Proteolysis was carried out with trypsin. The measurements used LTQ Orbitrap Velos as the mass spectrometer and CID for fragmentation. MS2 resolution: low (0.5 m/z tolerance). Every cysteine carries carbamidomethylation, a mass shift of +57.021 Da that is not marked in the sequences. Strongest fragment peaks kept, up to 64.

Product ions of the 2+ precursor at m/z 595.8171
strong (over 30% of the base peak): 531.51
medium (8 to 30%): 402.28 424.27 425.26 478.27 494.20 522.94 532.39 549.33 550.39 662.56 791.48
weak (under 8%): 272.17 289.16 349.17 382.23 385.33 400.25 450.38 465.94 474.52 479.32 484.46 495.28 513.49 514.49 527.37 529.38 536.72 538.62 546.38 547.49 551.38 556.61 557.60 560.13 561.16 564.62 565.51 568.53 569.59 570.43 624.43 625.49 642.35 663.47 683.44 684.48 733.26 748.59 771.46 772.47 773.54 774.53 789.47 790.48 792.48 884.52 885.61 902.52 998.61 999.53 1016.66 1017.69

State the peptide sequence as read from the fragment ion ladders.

For precursor m/z 595.8171 and charge 2+: neutral mass 1189.620 Da.

y ions: C-terminus first, starting mass water plus a proton (19.018):
y2 289.16: +270.14 = maybe N + R; order not shown
y3 402.28: +113.12 = L/I
y4 549.33: +147.05 = F
y5 662.56: +113.23 = L/I
y6 791.48: +128.92 = E
Last y ion to whole peptide (MH+): 399.15 = a stretch of undetermined residues

b ladder (N-terminus first), start = proton (1.007):
b 400.25: +399.24 = a stretch of undetermined residues
b 529.38: +129.13 = E
b 642.35: +112.97 = L/I
b 789.47: +147.12 = F
b 902.52: +113.05 = L/I
b 1016.66: +114.14 = N
Beyond the last b ion, up to the whole peptide (MH+, less water): 155.96 = R

Sequence with mass gaps: (399.24 Da)ELFLNR. I and L are not distinguished.

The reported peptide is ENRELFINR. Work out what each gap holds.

399.24: ENR, 399.187 by calculation
The peptide's calculated mass is 1189.620 Da.

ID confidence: very high, 99%
Assigned peaks: 272.17 -> y2-NH3, 289.16 -> y2, 382.23 -> b3-H2O, 385.33 -> y3-NH3, 400.25 -> b3, 402.28 -> y3, 529.38 -> b4, 531.51 -> y8++, 549.33 -> y4, 550.39 -> y4 iso1, 624.43 -> b5-H2O, 642.35 -> b5, 662.56 -> y5, 663.47 -> y5 iso1, 771.46 -> b6-H2O, 772.47 -> b6-NH3, 789.47 -> b6, 790.48 -> b6 iso1, 791.48 -> y6, 792.48 -> y6 iso1, 884.52 -> b7-H2O, 902.52 -> b7, 998.61 -> b8-H2O, 999.53 -> b8-NH3, 1016.66 -> b8, 1017.69 -> b8 iso1